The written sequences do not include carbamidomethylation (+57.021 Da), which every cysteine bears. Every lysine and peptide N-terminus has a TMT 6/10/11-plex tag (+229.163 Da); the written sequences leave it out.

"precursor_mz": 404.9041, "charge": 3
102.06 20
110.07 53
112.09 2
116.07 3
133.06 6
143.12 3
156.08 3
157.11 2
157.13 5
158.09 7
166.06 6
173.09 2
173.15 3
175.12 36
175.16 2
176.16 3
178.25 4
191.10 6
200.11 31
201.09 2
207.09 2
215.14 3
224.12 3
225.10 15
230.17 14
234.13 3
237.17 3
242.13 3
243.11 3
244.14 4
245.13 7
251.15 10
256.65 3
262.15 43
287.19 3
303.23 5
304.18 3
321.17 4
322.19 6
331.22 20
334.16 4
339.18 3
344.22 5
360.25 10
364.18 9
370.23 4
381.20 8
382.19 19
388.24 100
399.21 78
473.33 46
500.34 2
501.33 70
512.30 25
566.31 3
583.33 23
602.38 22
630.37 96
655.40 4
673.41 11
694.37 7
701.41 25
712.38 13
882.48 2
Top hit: TGIEAIHSR
Certainty: 0.99
Theoretical neutral mass: 1211.6825 Da; Mass error: +6.5 ppm; Matched intensity: 90%; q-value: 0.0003; Protein: cysteine desulfurase (Dhaf_3910, B8FSD7); Protein positions: 260-268; Cleavage: one end was not made by the enzyme
Peaks accounted for:
175.12: y1
262.15: y2
399.21: y3
200.11: y3++
512.30: y4
256.65: y4++
583.33: y5
712.38: y6
882.48: y8
331.22: b1
388.24: b2
501.33: b3
630.37: b4
701.41: b5
157.11: y1-H2O
158.09: y1-NH3
244.14: y2-H2O
245.13: y2-NH3
381.20: y3-H2O
382.19: y3-NH3
191.10: y3-H2O++
566.31: y5-NH3
694.37: y6-H2O
370.23: b2-H2O
303.23: a1
360.25: a2
473.33: a3
602.38: a4
673.41: a5
173.09: int. EA-CO
201.09: int. EA
207.09: int. HS-H2O
225.10: int. HS
251.15: int. IH
322.19: int. AIH
102.06: immonium E
110.07: immonium H
112.09: immonium R-NH3
230.17: intact tag

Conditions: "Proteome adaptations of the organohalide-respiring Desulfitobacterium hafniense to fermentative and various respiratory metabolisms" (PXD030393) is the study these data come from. Sample origin: Desulfitobacterium hafniense DCB-2. The sample: strain: DCB-2; material: cells; extract: OFF-Gel peptide fraction; fraction: 10. Digestion protease: trypsin. Fragmentation: HCD; instrument: Orbitrap Fusion Lumos.